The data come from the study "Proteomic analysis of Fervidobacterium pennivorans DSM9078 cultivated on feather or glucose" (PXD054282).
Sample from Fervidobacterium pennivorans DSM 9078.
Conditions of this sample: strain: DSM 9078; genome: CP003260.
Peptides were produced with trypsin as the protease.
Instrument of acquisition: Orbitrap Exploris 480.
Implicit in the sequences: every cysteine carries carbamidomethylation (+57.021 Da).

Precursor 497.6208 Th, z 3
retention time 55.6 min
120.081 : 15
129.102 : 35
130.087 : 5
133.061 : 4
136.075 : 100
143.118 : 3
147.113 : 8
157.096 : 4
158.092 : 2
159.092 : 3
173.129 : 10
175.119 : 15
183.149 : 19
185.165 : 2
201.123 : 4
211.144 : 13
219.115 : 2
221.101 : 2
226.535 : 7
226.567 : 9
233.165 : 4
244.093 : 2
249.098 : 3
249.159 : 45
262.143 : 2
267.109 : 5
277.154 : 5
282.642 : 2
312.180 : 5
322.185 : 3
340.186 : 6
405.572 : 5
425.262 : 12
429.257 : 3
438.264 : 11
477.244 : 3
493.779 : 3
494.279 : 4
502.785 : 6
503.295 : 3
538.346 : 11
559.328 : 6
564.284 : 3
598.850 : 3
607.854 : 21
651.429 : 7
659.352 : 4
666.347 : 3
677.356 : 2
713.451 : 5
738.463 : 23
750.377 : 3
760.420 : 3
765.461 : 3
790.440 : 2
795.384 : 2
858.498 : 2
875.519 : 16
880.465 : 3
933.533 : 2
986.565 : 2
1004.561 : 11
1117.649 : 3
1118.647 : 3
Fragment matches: 175.119 y1, 312.180 y2, 425.262 y3, 538.346 y4, 651.429 y5, 738.463 y6, 875.519 y7, 438.264 y7++, 1004.561 y8, 502.785 y8++, 1117.649 y9, 559.328 y9++, 607.854 y10++, 405.572 y10+++, 277.154 b2, 158.092 y1-NH3, 858.498 y7-NH3, 429.257 y7-H2O++, 493.779 y8-H2O++, 598.850 y10-H2O++, 249.159 a2, 173.129 internal-SL-CO, 183.149 internal-LP-CO, 201.123 internal-SL, 211.144 internal-LP, 249.098 internal-EH-H2O, 267.109 internal-EH, 340.186 internal-PLE, 477.244 internal-PLEH, 136.075 Y immonium, 494.279 y8-H2O++ iso1, 1118.647 y9 iso1
Call: YLPLEHSLILHR
Conf.: secure
Theoretical neutral mass: 1489.8405 Da
Mass error: +0.0 ppm
Explained intensity: 72%
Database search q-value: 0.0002
From protein: SagB-type dehydrogenase domain protein (Ferpe_1310, H9UCZ4)
Location: 144-155
Neutral mass: 1489.841 Da